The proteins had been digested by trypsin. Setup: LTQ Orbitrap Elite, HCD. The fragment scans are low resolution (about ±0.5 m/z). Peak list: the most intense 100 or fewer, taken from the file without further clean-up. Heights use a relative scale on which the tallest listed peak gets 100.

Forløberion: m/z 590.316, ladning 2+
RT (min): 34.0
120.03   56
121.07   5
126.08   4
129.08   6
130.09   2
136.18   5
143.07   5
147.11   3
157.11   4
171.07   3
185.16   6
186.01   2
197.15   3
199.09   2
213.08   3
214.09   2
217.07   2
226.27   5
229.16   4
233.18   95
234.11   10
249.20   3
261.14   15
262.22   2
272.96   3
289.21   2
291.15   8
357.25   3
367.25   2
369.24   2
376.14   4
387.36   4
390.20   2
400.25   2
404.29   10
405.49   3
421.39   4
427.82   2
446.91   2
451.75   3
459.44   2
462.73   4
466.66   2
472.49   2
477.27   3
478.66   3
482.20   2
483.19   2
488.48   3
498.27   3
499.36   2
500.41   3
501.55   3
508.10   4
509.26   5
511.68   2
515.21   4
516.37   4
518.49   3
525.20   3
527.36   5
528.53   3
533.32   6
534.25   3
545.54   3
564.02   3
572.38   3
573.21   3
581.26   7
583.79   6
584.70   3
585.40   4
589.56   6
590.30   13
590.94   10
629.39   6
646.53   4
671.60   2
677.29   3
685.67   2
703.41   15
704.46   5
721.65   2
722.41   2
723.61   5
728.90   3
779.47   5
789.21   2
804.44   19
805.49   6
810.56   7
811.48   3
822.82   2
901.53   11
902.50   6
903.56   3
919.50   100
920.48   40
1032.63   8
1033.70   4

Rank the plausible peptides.
FIDTGLELGSK, 99%

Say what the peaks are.
y1-H2O 129.08, y1 147.11, a2 233.18, y2 234.11, b2 261.14, y3 291.15, b3 376.14, y4 404.29, y4 isotope 405.49, b4 477.27, y5 533.32, y7 703.41, y7 isotope 704.46, y8 804.44, y8 isotope 805.49, y9-H2O 901.53, y9 919.50, y9 isotope 920.48, y10 1032.63, y10 isotope 1033.70

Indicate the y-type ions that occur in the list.
y1, y2, y3, y4, y5, y7, y8, y9 and y10.

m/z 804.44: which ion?
Assignment for m/z 804.44: y8, i.e. the last 8 residues (TGLELGSK), charge 1+.

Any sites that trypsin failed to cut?
Zero missed sites.

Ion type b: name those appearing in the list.
b2, b3 and b4.